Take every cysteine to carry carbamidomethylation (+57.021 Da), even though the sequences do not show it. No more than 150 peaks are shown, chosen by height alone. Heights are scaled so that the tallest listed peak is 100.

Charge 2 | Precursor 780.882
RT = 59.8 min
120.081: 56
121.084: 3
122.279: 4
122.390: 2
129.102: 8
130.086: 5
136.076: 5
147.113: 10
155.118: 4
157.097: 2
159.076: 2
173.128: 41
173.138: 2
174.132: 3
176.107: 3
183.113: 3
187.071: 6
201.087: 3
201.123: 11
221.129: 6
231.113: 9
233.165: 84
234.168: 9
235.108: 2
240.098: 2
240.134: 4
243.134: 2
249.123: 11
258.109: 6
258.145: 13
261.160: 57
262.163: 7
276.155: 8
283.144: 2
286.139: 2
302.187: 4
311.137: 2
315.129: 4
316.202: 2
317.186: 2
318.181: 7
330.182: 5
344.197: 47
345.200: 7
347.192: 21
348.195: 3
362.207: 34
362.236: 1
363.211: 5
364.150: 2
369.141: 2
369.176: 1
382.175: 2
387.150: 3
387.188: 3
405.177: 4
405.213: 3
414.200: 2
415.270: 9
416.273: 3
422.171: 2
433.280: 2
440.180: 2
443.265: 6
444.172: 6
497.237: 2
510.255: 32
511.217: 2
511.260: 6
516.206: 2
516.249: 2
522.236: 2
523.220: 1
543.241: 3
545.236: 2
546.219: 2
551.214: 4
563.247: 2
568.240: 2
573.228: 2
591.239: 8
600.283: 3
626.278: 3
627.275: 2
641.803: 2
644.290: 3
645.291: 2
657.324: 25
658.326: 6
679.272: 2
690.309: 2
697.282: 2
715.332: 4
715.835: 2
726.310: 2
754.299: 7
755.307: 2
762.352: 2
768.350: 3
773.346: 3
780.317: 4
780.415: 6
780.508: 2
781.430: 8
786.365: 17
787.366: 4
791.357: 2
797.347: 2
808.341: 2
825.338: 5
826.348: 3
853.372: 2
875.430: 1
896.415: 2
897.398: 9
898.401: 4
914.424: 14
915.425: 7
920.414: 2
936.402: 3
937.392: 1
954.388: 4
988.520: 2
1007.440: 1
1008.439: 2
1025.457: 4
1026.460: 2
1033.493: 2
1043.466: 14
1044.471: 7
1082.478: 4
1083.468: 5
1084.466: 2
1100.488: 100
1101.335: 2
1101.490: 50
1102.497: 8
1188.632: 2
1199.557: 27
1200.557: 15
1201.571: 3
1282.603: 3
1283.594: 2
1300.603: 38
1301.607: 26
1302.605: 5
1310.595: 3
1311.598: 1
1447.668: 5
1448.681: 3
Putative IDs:
1. IFTVGEQEFYAEK (0.99)
Formula: C73H105N15O23
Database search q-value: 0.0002
Neutral mass: 1559.749 Da
Order not shown by the fragments: none
Assigned peaks:
120.081,imm. F
121.084,imm. F iso1
129.102,y1-H2O
130.086,y1-NH3
136.076,imm. Y
147.113,y1
157.097,int VG
159.076,int GE-CO
173.128,int TV-CO
174.132,int TV-CO iso1
183.113,int TV-H2O
187.071,int GE
201.087,int AE
201.123,int TV
221.129,int FT-CO
231.113,int FT-H2O
233.165,a2
234.168,a2 iso1
235.108,int YA
240.098,int EQ-H2O
249.123,int FT
258.109,int EQ
258.145,y2-H2O
261.160,b2
262.163,b2 iso1
276.155,y2
283.144,int FY-CO
286.139,int VGE
311.137,int FY
315.129,int GEQ
344.197,b3-H2O
345.200,b3-H2O iso1
347.192,y3
348.195,y3 iso1
362.207,b3
363.211,b3 iso1
364.150,int YAE
369.141,int EQE-H2O
382.175,int FYA
387.150,int EQE
387.188,int TVGE
405.177,int QEF
405.213,int FTVG
414.200,int VGEQ
422.171,int EFY-H2O
440.180,int EFY
443.265,b4-H2O
444.172,int GEQE
510.255,y4
511.217,int EFYA
511.260,y4 iso1
522.236,y8^2+
568.240,int QEFY
600.283,y10^2+
641.803,y11-H2O^2+
657.324,y5
658.326,y5 iso1
715.332,y12-H2O^2+
715.835,y12-H2O^2+ iso1
768.350,y6-H2O
786.365,y6
787.366,y6 iso1
896.415,y7-H2O
897.398,y7-NH3
898.401,y7-NH3 iso1
914.424,y7
915.425,y7 iso1
1025.457,y8-H2O
1026.460,y8-H2O iso1
1033.493,b9-H2O
1043.466,y8
1044.471,y8 iso1
1082.478,y9-H2O
1083.468,y9-NH3
1084.466,y9-NH3 iso1
1100.488,y9
1101.490,y9 iso1
1102.497,y9 iso2
1199.557,y10
1200.557,y10 iso1
1282.603,y11-H2O
1300.603,y11
1301.607,y11 iso1
1302.605,y11 iso2
1447.668,y12
1448.681,y12 iso1

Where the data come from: Protease used: trypsin. Measured on Orbitrap Exploris 480 (HCD).